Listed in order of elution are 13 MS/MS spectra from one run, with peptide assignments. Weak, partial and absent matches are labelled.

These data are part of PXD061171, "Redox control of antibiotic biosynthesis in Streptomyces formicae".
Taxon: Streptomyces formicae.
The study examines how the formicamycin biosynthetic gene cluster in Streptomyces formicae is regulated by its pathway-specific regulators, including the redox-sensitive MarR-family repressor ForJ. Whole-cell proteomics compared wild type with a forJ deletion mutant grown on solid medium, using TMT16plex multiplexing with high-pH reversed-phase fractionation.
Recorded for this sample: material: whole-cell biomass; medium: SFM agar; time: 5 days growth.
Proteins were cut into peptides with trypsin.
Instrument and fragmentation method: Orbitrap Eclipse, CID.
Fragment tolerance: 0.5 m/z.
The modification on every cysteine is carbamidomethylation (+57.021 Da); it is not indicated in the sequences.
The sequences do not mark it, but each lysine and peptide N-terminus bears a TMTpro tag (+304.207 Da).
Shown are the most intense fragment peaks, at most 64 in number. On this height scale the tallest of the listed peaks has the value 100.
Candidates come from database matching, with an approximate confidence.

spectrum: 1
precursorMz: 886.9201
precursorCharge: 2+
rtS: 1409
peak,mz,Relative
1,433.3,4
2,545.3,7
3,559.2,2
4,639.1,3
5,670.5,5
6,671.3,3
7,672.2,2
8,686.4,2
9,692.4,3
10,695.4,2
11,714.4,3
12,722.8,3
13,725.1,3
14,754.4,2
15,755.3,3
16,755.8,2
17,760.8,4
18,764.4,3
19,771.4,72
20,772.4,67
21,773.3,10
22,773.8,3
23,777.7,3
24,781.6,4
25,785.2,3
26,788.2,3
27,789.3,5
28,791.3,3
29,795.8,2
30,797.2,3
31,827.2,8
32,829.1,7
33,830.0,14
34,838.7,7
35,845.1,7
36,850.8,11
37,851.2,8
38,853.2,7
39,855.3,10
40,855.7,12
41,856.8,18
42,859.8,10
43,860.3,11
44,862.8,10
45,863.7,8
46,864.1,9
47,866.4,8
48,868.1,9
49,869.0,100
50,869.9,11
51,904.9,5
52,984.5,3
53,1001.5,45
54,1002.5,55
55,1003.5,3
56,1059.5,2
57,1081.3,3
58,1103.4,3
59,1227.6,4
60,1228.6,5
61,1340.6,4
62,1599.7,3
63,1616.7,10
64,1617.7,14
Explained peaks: no ion series assigned
Candidate peptides: unassigned

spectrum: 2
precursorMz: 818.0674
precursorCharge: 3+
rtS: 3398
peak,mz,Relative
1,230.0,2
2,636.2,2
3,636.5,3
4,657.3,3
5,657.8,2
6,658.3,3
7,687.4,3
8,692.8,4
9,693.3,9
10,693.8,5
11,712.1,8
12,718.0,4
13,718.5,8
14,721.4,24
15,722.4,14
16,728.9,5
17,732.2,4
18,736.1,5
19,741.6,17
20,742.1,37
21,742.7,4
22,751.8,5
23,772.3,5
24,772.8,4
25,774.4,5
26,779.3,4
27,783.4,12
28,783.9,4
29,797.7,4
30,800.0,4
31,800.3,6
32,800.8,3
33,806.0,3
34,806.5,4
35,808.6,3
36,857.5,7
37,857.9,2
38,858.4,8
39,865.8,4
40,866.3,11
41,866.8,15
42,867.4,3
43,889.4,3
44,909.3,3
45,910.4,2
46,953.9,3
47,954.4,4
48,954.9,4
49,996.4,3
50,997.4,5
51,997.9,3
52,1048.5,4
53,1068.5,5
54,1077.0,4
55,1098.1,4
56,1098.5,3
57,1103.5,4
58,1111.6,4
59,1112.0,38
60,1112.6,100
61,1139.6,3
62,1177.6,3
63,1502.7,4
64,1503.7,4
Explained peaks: [(230.0, "y2 +PN"), (909.3, "y9"), (996.4, "y10 +S"), (866.3, "y17 2+"), (721.4, "b4"), (1112.0, "b19 2+"), (741.6, "b19 3+"), (658.3, "y7-NH3"), (693.3, "b10 2+ or a4"), (722.4, "b4 M+1")]
Candidate peptides:
* TVTDPWTAHAASPHESTGAPN as its M+1 isotope (fair)

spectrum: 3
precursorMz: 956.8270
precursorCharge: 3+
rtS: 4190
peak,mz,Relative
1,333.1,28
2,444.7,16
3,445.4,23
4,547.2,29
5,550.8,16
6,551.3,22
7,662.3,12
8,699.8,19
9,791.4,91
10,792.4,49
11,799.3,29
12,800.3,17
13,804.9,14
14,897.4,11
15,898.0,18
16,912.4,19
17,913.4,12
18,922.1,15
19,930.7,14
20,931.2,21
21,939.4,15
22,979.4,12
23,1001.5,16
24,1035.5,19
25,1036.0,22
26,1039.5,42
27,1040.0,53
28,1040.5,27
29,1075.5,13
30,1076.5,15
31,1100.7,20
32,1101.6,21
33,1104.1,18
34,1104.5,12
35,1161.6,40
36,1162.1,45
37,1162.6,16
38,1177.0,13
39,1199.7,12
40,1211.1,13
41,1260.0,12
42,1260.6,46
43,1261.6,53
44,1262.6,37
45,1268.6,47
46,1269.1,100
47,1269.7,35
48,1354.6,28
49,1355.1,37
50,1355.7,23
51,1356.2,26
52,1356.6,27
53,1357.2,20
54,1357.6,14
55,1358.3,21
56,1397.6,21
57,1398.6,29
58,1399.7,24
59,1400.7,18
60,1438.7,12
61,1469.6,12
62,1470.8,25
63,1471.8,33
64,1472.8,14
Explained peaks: [(333.1, "y3 +GTR"), (547.2, "y5 +VD"), (662.3, "y6 +D"), (799.3, "y7 +H"), (912.4, "y8 +L"), (1075.5, "y9 +Y"), (1261.6, "y11 +GQ[+0.9840]"), (1398.6, "y12 +H"), (699.8, "y12 2+"), (1469.6, "y13 +A"), (1040.0, "y19 2+"), (791.4, "b5"), (1001.5, "b7 +PL"), (1100.7, "b8 +V"), (1199.7, "b9 +V"), (1470.8, "b12 +AEA"), (898.0, "b15 2+ +HGQ[+0.9840]"), (979.4, "b16 2+ +Y"), (1036.0, "b17 2+ +L"), (1104.1, "b18 2+ +H"), (1161.6, "b19 2+ +D"), (1211.1, "b20 2+ +V"), (1269.1, "b21 2+ +D"), (792.4, "b5 M+1"), (800.3, "y7 M+1"), (913.4, "y8 M+1"), (1262.6, "y11 M+1")]
Candidate peptides:
* NVGTDPLVVAEAHGQ[+0.9840]YLHDVDGTR (good)
Modified residues: deamidation on Q15

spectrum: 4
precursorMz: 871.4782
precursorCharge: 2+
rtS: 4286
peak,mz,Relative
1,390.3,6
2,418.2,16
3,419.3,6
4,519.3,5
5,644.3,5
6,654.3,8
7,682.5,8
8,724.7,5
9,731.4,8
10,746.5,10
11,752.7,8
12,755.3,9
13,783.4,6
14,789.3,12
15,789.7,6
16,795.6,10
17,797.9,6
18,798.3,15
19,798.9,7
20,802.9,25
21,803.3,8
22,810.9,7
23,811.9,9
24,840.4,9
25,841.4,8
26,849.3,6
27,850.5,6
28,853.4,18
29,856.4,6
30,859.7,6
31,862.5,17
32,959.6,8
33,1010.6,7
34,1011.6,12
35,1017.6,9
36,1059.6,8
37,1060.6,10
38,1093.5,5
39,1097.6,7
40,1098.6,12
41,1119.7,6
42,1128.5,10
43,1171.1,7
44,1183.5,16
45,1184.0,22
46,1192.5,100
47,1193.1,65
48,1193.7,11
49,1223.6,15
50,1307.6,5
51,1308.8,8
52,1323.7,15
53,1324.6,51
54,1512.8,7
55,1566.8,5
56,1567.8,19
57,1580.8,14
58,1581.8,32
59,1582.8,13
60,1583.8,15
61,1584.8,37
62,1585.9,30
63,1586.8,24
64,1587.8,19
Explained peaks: [(644.3, "y6"), (731.4, "y7 +S"), (1059.6, "y11"), (1323.7, "y13 +TY"), (418.2, "b1 +I"), (519.3, "b2 +T"), (682.5, "b3 +Y"), (783.4, "b4 +T"), (840.4, "b5 +G"), (1010.6, "b7 +GI"), (1097.6, "b8 +S"), (1307.6, "b10 +PL"), (1566.8, "b13 +GSD"), (390.3, "a1"), (654.3, "a3"), (419.3, "b1 M+1")]
Candidate peptides:
* ITYTGGISPLGSDR as its M+1 isotope (good)
Modified residues: only the fixed ones
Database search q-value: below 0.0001

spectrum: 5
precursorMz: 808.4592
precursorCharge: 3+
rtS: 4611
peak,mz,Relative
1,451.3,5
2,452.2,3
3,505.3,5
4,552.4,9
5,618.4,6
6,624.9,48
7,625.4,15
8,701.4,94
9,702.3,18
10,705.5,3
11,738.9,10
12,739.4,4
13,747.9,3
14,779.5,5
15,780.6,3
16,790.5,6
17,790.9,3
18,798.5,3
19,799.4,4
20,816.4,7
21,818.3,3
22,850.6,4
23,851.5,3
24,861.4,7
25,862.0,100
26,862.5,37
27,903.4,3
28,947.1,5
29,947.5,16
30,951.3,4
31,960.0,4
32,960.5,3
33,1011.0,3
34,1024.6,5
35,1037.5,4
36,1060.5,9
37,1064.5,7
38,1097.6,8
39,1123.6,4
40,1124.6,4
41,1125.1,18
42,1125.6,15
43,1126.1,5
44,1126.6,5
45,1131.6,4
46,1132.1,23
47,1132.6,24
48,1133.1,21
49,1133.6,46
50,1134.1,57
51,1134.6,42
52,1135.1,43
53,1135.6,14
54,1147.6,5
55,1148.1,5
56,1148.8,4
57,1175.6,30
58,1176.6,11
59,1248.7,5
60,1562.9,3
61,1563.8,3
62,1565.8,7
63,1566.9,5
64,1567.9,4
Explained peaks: [(701.4, "y6"), (816.4, "y7 +N[+0.9840]"), (1248.7, "y8 +K"), (624.9, "y8 2+"), (738.9, "y10 2+ +LD"), (903.4, "y13 2+ +SLE"), (960.0, "y14 2+ +I"), (1024.6, "y15 2+ +E"), (505.3, "b2 +AE"), (618.4, "b3 +I"), (705.5, "b4 +S"), (947.5, "b6 +LE"), (1175.6, "b8 +LD"), (862.0, "b10 2+ +KN[+0.9840]"), (947.1, "b12 2+ +GL"), (1011.0, "b13 2+ +Q"), (1125.1, "b15 2+ +VE"), (799.4, "y7-NH3"), (790.5, "a5"), (1060.5, "b14 2+ or b7"), (702.3, "y6 M+1"), (1176.6, "b8 M+1")]
Candidate peptides:
* AEISLELDKN[+0.9840]GLQVER (firm)
Modified residues: deamidation on N10
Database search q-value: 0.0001

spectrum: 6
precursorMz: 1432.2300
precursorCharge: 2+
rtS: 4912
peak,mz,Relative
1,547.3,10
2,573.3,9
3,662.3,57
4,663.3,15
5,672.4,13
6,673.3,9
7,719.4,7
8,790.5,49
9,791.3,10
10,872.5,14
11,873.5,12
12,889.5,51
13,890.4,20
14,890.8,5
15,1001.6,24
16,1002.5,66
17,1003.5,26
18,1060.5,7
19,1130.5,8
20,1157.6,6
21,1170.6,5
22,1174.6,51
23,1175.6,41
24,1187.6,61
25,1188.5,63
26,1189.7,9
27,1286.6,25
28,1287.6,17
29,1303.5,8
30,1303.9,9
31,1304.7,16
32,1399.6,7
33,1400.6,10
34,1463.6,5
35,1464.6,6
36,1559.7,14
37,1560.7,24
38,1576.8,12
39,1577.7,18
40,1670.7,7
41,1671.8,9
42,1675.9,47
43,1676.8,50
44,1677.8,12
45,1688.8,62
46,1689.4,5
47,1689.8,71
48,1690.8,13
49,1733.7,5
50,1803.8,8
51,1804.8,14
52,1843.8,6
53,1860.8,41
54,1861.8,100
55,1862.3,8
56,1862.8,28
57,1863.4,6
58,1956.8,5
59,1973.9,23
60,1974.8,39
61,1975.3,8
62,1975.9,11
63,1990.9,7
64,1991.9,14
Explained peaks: [(573.3, "y5"), (672.4, "y6 +V"), (872.5, "y8 +SI"), (1001.6, "y9 +E"), (1130.5, "y10 +E"), (1187.6, "y11 +G"), (1286.6, "y12 +V"), (1399.6, "y13 +L"), (1559.7, "y14 +C"), (1688.8, "y15 +E"), (1803.8, "y16 +D"), (1860.8, "y17 +G"), (1973.9, "y18 +I"), (547.3, "b2 +IE"), (662.3, "b3 +D"), (719.4, "b4 +G"), (790.5, "b5 +A"), (889.5, "b6 +V"), (1002.5, "b7 +I"), (1174.6, "b9 +GD"), (1303.5, "b10 +E"), (1463.6, "b11 +C"), (1576.8, "b12 +L"), (1675.9, "b13 +V"), (1861.8, "b15 +GE"), (1990.9, "b16 +E"), (1170.6, "y11-NH3"), (1670.7, "y15-H2O"), (1671.8, "y15-NH3"), (1956.8, "y18-NH3"), (1157.6, "b9-NH3"), (663.3, "b3 M+1"), (791.3, "b5 M+1"), (890.4, "b6 M+1"), (1003.5, "b7 M+1"), (1175.6, "b9 M+1"), (1287.6, "y12 M+1"), (1464.6, "b11 M+1"), (1676.8, "b13 M+1")]
Candidate peptides:
* IEDGAVIGDECLVGEESIVQGNVR as its M+1 isotope (firm)
Modified residues: only the fixed ones
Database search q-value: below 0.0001

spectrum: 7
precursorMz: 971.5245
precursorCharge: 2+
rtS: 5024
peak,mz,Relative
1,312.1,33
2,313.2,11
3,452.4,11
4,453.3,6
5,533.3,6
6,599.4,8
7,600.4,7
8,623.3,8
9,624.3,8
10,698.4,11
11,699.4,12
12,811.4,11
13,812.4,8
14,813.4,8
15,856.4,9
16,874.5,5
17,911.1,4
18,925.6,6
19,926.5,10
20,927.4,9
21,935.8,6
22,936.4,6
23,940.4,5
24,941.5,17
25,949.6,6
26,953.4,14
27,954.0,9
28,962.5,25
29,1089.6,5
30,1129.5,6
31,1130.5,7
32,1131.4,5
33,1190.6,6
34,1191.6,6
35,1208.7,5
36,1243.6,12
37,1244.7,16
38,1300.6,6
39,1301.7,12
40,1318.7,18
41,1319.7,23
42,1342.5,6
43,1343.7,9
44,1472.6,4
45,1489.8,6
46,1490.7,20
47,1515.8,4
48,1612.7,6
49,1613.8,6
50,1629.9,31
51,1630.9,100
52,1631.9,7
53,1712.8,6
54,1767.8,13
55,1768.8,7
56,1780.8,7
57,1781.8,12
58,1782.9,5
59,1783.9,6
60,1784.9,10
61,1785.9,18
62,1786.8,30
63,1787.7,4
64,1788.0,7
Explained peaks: [(312.1, "y2 +HR"), (623.3, "y5 +PVD"), (1130.5, "y9"), (1243.6, "y10 +L"), (1342.5, "y11 +V"), (1489.8, "y12 +F"), (452.4, "b1 +F"), (599.4, "b2 +F"), (698.4, "b3 +V"), (811.4, "b4 +L"), (926.5, "b5 +N[+0.9840]"), (1089.6, "b6 +Y"), (1190.6, "b7 +T"), (1318.7, "b8 +Q"), (1629.9, "b11 +PVD"), (1300.6, "b8-H2O"), (1301.7, "b8-NH3"), (1612.7, "b11-NH3"), (1131.4, "y9 M+1"), (1613.8, "b11-NH3 M+1")]
Candidate peptides:
* FFVLN[+0.9840]YTQPVDHR as its M+1 isotope (fair)

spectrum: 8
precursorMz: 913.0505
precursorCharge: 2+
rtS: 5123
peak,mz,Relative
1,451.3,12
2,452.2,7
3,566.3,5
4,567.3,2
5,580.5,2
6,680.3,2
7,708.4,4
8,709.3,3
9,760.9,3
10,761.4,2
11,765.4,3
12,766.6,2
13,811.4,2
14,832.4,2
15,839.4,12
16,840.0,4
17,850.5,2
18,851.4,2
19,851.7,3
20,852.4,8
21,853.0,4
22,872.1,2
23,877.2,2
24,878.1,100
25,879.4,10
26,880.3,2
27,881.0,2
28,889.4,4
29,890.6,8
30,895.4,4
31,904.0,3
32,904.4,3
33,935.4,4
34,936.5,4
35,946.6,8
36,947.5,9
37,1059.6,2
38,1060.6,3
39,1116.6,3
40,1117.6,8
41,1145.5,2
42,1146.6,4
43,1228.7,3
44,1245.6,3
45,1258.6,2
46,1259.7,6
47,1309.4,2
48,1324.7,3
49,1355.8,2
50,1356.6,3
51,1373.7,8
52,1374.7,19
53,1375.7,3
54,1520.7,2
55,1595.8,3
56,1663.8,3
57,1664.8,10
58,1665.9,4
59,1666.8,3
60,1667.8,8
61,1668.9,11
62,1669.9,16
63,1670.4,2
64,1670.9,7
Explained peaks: [(451.3, "y1 +K"), (566.3, "y2 +D"), (889.4, "y5 +PLL"), (946.6, "y6 +G"), (1116.6, "y8 +GL"), (452.2, "b1 +F"), (708.4, "b3 +QQ"), (765.4, "b4 +G"), (935.4, "b6 +LG"), (1258.6, "b9 +PLL"), (1373.7, "b10 +D"), (1356.6, "b10-NH3"), (680.3, "a3"), (1117.6, "a8"), (567.3, "y2 M+1"), (766.6, "b4 M+1")]
Candidate peptides:
* FQQGLGPLLDK as its M+1 isotope (good)
Modified residues: only the fixed ones
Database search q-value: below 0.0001

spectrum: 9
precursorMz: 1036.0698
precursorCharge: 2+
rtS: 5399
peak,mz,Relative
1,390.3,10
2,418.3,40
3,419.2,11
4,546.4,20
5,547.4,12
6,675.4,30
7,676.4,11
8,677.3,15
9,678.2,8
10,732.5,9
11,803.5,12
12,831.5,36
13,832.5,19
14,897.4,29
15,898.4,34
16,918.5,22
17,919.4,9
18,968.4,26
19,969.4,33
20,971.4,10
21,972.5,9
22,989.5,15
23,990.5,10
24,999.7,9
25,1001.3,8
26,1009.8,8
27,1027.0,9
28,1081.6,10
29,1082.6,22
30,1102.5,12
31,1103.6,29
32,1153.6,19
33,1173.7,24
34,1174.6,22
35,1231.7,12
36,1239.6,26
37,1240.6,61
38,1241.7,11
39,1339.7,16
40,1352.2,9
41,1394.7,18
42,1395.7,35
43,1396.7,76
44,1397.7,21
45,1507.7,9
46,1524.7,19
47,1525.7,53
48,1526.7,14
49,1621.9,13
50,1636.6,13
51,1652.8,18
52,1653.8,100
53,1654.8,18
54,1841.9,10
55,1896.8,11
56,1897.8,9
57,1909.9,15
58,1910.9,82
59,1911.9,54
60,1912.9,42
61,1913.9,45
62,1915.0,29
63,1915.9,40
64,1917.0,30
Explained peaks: [(898.4, "y8"), (969.4, "y9 +A"), (1082.6, "y10 +L"), (1153.6, "y11 +A"), (1240.6, "y12 +S"), (1339.7, "y13 +V"), (1396.7, "y14 +G"), (1525.7, "y15 +E"), (1653.8, "y16 +Q"), (418.3, "b1 +I"), (546.4, "b2 +Q"), (675.4, "b3 +E"), (732.5, "b4 +G"), (831.5, "b5 +V"), (918.5, "b6 +S"), (989.5, "b7 +A"), (1102.5, "b8 +L"), (1173.7, "b9 +A"), (1896.8, "b16"), (390.3, "a1"), (803.5, "a5"), (1507.7, "b13 or y15-H2O"), (1027.0, "parent-H2O 2+"), (419.2, "b1 M+1"), (676.4, "b3 M+1"), (832.5, "b5 M+1"), (919.4, "b6 M+1"), (990.5, "b7 M+1"), (1174.6, "b9 M+1"), (1241.7, "y12 M+1"), (1397.7, "y14 M+1"), (1526.7, "y15 M+1"), (1654.8, "y16 M+1"), (1897.8, "b16 M+1")]
Candidate peptides:
* IQEGVSALAGYGGIFQ[+0.9840]R (tentative)
* IQEGVSALAGYGGIFQR as its M+1 isotope (speculative)
Deamidation and a 13C precursor both add about 1 Da.

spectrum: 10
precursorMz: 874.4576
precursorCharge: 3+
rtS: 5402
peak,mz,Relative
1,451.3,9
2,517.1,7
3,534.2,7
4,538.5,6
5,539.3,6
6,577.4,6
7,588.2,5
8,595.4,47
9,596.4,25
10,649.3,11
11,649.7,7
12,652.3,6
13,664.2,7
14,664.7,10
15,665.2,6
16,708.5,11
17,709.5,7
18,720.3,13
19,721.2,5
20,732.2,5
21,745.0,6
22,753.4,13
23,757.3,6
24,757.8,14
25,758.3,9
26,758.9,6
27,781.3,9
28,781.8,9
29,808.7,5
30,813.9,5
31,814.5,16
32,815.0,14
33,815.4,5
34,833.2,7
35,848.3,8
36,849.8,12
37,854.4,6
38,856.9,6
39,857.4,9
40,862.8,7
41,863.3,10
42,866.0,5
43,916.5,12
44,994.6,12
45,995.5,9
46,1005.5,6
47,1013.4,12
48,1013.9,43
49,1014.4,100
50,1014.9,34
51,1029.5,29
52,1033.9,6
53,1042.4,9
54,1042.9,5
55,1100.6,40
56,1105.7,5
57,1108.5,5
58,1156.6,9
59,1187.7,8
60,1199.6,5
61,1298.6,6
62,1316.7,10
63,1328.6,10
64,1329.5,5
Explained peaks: [(451.3, "y1 +K"), (538.5, "y2 +S"), (595.4, "y3 +G"), (708.5, "y4 +I"), (994.6, "y7 +DGN"), (664.7, "b10 2+"), (757.8, "b11 2+ +W"), (1013.9, "b16 2+"), (1042.4, "b17 2+ +G"), (577.4, "y3-H2O"), (995.5, "y7 M+1")]
Candidate peptides:
* AVAYEGATMEWIDGNIGSK as its M+1 isotope (good)
Modified residues: only the fixed ones
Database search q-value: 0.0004

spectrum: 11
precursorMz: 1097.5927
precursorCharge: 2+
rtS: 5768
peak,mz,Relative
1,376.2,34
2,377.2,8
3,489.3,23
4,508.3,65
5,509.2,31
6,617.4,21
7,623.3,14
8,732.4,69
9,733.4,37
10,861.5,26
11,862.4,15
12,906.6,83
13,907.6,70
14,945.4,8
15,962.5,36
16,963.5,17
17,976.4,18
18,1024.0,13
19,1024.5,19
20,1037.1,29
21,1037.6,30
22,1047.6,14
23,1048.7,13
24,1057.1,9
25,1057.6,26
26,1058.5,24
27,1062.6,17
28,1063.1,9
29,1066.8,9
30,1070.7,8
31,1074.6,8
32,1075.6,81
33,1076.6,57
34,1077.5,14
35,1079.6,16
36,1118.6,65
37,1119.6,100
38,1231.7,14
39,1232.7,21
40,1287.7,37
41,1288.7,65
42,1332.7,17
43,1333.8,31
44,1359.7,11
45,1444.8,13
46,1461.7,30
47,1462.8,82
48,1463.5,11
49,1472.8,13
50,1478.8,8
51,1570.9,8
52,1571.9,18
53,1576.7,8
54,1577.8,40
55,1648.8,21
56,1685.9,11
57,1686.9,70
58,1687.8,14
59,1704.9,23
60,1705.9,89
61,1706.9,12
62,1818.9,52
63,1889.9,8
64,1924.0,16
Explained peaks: [(508.3, "y4"), (623.3, "y5 +D"), (906.6, "y8 +ALV"), (1118.6, "y10 +PD"), (1231.7, "y11 +L"), (1332.7, "y12 +T"), (1461.7, "y13 +E"), (1576.7, "y14 +D"), (1704.9, "y16 +GA"), (376.2, "b1 +A"), (489.3, "b2 +I"), (617.4, "b4 +GA"), (732.4, "b5 +D"), (861.5, "b6 +E"), (962.5, "b7 +T"), (1075.6, "b8 +L"), (1287.7, "b10 +PD"), (1570.9, "b13 +ALV"), (1685.9, "b14 +D"), (1444.8, "y13-NH3"), (945.4, "b7-NH3"), (1057.6, "b8-H2O"), (1047.6, "a8"), (377.2, "b1 M+1"), (733.4, "b5 M+1"), (862.4, "b6 M+1"), (963.5, "b7 M+1"), (1076.6, "b8 M+1")]
Candidate peptides:
* AIGADETLPDALVDFSVR as its M+1 isotope (firm)
Modified residues: only the fixed ones
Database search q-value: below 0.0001

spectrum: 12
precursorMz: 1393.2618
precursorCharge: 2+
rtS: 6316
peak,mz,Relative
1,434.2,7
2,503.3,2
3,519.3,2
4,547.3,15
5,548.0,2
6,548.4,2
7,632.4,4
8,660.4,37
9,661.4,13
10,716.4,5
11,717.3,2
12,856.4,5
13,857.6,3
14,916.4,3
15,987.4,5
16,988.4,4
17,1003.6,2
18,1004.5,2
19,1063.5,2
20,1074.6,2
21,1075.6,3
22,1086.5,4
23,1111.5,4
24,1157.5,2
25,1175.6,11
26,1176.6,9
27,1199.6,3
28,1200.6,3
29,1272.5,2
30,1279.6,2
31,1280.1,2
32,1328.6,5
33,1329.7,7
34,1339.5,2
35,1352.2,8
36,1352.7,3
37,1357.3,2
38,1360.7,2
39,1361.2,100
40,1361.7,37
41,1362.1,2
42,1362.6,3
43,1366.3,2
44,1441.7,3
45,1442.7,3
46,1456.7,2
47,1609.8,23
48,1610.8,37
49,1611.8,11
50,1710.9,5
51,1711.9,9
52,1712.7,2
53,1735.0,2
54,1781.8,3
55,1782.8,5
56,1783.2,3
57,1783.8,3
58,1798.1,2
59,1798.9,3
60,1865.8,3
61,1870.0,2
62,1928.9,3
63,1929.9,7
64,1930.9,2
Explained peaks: [(503.3, "y5"), (716.4, "y8 +AAA"), (916.4, "y10 +AE"), (987.4, "y11 +A"), (1086.5, "y12 +V"), (1199.6, "y13 +I"), (1328.6, "y14 +E"), (1441.7, "y15 +I"), (1609.8, "y17 +PA"), (1710.9, "y18 +T"), (1781.8, "y19 +A"), (1928.9, "y20 +M[+15.9949]"), (434.2, "b1 +E"), (547.3, "b2 +L"), (660.4, "b3 +L"), (856.4, "b5 +PV"), (1003.6, "b6 +M[+15.9949]"), (1074.6, "b7 +A"), (1175.6, "b8 +T"), (1272.5, "b9 +P"), (1456.7, "b11 +AI"), (1798.1, "b14 +EIV"), (1157.5, "b8-H2O"), (519.3, "a2"), (632.4, "a3"), (661.4, "b3 M+1"), (717.3, "y8 M+1"), (857.6, "b5 M+1"), (1004.5, "b6 M+1"), (1176.6, "b8 M+1"), (1200.6, "y13 M+1"), (1442.7, "y15 M+1"), (1798.9, "b14 M+1")]
Candidate peptides:
* ELLPVM[+15.9949]ATPAIEIVAAEAAAAGAER as its M+1 isotope (firm)
Modified residues: oxidation on M6
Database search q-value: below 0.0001

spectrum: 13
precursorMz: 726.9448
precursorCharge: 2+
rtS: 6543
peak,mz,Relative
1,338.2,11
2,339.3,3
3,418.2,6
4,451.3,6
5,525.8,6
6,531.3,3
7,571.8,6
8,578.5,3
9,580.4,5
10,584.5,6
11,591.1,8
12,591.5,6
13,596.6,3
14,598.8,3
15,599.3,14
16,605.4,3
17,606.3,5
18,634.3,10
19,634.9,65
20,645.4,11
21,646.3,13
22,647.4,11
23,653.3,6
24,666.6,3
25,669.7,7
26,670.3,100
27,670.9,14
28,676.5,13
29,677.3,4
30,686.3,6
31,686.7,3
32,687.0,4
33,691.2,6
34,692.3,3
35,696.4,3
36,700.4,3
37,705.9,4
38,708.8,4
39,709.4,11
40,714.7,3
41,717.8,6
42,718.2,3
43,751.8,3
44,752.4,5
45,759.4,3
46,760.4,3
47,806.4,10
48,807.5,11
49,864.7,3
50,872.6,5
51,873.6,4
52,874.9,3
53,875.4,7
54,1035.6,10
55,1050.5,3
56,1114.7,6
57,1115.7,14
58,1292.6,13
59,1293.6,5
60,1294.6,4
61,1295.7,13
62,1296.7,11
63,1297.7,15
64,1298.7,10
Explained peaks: [(338.2, "y2 +YR"), (806.4, "y6"), (418.2, "b1 +L"), (531.3, "b2 +I"), (646.3, "b3 +D"), (759.4, "b4 +L"), (872.6, "b5 +I"), (1114.7, "b7 +LE")]
Candidate peptides:
* LIDLILEYR as its M+1 isotope (tentative)